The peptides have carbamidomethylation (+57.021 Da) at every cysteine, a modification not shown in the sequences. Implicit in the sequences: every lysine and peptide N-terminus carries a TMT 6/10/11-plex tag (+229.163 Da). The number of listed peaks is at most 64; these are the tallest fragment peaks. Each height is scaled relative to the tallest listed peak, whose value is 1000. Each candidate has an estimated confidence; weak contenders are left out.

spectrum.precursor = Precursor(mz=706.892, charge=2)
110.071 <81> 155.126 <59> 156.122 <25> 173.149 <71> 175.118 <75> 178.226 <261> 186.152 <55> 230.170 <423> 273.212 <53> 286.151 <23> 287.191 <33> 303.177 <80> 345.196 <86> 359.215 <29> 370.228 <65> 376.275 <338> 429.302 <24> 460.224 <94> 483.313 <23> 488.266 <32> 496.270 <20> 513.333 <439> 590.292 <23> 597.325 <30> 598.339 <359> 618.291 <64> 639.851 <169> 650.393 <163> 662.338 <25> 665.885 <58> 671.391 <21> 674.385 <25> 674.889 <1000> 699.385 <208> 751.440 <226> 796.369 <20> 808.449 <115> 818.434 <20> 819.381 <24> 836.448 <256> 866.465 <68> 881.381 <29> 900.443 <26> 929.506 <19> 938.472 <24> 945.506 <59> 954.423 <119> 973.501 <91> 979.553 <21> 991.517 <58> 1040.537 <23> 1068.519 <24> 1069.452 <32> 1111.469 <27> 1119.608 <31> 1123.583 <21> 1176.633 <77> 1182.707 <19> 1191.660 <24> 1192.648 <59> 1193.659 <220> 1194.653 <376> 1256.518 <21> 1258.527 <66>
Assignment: GM(+15.99)LDTHHK
Est. probability: 99%
Monoisotopic mass: 1411.7648 Da
Matched intensity: 57%
Protein match: Eukaryotic translation initiation factor 5 (Eif5, Q07205)
Position in protein: 129-136
Taxon: Rattus norvegicus
Observed mass: 1411.769 Da
Residues whose order the peaks leave open: none
Explained peaks:
110.071 <81>[imm. H] 155.126 <59>[?] 156.122 <25>[?] 173.149 <71>[?] 175.118 <75>[?] 178.226 <261>[?] 186.152 <55>[?] 230.170 <423>[cleaved tag] 273.212 <53>[?] 286.151 <23>[?] 287.191 <33>[b1] 303.177 <80>[?] 345.196 <86>[?] 359.215 <29>[?] 370.228 <65>[b2-CH4SO] 376.275 <338>[y1] 429.302 <24>[?] 460.224 <94>[?] 483.313 <23>[b3-CH4SO] 488.266 <32>[?] 496.270 <20>[?] 513.333 <439>[y2] 590.292 <23>[?] 597.325 <30>[?] 598.339 <359>[b4-CH4SO] 618.291 <64>[?] 639.851 <169>[?] 650.393 <163>[y3] 662.338 <25>[b4] 665.885 <58>[?] 671.391 <21>[?] 674.385 <25>[?] 674.889 <1000>[precursor-CH4SO^2] 699.385 <208>[b5-CH4SO] 751.440 <226>[y4] 796.369 <20>[?] 808.449 <115>[?] 818.434 <20>[?] 819.381 <24>[?] 836.448 <256>[b6-CH4SO] 866.465 <68>[y5] 881.381 <29>[?] 900.443 <26>[b6] 929.506 <19>[?] 938.472 <24>[?] 945.506 <59>[?] 954.423 <119>[?] 973.501 <91>[b7-CH4SO] 979.553 <21>[y6] 991.517 <58>[?] 1040.537 <23>[?] 1068.519 <24>[?] 1069.452 <32>[?] 1111.469 <27>[?] 1119.608 <31>[?] 1123.583 <21>[?] 1176.633 <77>[?] 1182.707 <19>[?] 1191.660 <24>[?] 1192.648 <59>[?] 1193.659 <220>[?] 1194.653 <376>[?] 1256.518 <21>[?] 1258.527 <66>[?]

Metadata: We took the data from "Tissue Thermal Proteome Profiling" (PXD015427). The sample analysed here came from Rattus norvegicus. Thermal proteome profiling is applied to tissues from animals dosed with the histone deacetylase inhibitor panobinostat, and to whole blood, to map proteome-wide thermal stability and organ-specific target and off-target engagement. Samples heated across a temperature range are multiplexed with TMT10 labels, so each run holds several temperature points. The digesting enzyme was trypsin. Which instrument and fragmentation? Q Exactive and HCD.